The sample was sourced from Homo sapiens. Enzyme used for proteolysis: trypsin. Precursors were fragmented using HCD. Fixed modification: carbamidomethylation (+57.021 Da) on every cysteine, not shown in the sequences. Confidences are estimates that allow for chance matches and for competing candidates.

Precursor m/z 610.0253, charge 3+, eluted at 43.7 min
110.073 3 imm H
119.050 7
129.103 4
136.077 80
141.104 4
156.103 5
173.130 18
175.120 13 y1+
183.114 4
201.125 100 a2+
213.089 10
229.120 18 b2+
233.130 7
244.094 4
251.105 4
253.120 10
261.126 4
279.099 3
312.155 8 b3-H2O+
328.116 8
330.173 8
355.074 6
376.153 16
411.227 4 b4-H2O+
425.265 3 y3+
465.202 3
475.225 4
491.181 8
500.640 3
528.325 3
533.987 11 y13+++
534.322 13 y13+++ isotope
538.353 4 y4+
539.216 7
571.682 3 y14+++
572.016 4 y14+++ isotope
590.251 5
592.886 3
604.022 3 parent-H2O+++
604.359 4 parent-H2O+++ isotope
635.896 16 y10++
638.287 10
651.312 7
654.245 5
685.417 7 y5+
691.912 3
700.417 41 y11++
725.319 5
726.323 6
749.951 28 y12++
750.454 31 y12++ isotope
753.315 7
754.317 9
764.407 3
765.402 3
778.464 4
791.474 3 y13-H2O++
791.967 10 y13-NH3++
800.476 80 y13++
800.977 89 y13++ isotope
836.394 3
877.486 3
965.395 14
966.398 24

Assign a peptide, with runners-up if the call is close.
DITVESKRTIFLLHR
Confidence: 99%
Runners-up: none